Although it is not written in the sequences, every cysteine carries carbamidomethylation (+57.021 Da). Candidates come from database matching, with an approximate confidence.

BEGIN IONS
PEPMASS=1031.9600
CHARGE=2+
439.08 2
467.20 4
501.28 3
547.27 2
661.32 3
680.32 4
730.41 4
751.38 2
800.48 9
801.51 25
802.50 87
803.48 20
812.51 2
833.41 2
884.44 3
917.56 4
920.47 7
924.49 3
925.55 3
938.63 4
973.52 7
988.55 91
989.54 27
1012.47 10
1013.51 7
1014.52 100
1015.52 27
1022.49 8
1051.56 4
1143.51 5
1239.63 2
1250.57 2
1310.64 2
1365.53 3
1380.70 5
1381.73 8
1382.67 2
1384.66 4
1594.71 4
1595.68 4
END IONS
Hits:
1) AN(-nh3)AAQSTADQAMSTANSANQK: long shot
2) ANAAQ(-nh3)STADQAMSTANSANQK: long shot
Peaks accounted for (best match): 439.08 is b5, 547.27 is y5, 661.32 is y6, 680.32 is b8-H2O, 833.41 is y8, 920.47 is y9, 924.49 is b10-NH3, 1012.47 is b11, 1013.51 is b11 isotope, 1051.56 is y10, 1143.51 is b12, 1250.57 is y12, 1365.53 is y13, 1384.66 is b15-H2O

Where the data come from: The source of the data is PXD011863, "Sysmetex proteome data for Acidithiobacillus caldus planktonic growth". The sample analysed here came from Acidithiobacillus caldus. The sample: material: planktonic cells. The protease here was trypsin. Mass spectrometer: LTQ Orbitrap Elite. Expect fragment mass errors of up to 0.5 m/z.